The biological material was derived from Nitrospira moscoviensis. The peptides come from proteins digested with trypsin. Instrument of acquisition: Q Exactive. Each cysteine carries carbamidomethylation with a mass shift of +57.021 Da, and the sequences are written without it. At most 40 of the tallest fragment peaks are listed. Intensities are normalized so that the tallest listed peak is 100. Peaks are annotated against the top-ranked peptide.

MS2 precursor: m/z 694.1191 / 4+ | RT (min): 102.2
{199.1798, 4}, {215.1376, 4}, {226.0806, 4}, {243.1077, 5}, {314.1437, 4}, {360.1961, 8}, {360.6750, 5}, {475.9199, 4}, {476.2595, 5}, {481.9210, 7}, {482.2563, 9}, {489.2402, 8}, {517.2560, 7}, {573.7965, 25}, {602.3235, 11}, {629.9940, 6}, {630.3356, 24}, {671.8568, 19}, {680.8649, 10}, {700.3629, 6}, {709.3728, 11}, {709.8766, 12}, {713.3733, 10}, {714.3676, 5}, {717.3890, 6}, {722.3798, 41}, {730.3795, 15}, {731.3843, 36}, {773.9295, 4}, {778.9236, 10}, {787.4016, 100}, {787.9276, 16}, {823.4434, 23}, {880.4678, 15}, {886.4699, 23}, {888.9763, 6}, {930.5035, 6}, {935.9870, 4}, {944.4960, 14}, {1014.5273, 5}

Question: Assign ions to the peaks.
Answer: y8 at 787.4016 | b12-H2O^2 at 722.3798 | b12^2 at 731.3843 | b9^2 at 573.7965 | b10^2 at 630.3356 | y9 at 886.4699 | b14^2 at 823.4434 | b11-H2O^2 at 671.8568 | b13^2 at 787.9276 | y7 at 730.3795 | b15^2 at 880.4678 | b16^2 at 944.4960 | y5 at 602.3235 | b11^2 at 680.8649 | b13-H2O^2 at 778.9236 | y4 at 489.2402 | y3 at 360.1961 | b8^2 at 517.2560 | b16^3 at 629.9940 | internal NQ at 243.1077 | b5^2 at 360.6750 | y10 at 1014.5273 | internal LT at 215.1376 | internal ANQ at 314.1437 | b16-NH3^2 at 935.9870

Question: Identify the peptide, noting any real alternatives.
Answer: RYREDELALLTTIANQVGGAIENAR - confident, 99%

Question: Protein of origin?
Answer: ANTAR domain-containing protein (NITMOv2_1249, A0A0K2GAP7), residues 155 to 179.

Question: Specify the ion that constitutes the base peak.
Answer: At m/z 787.4016: y8, corresponding to the last 8 residues (GGAIENAR), charge 1+.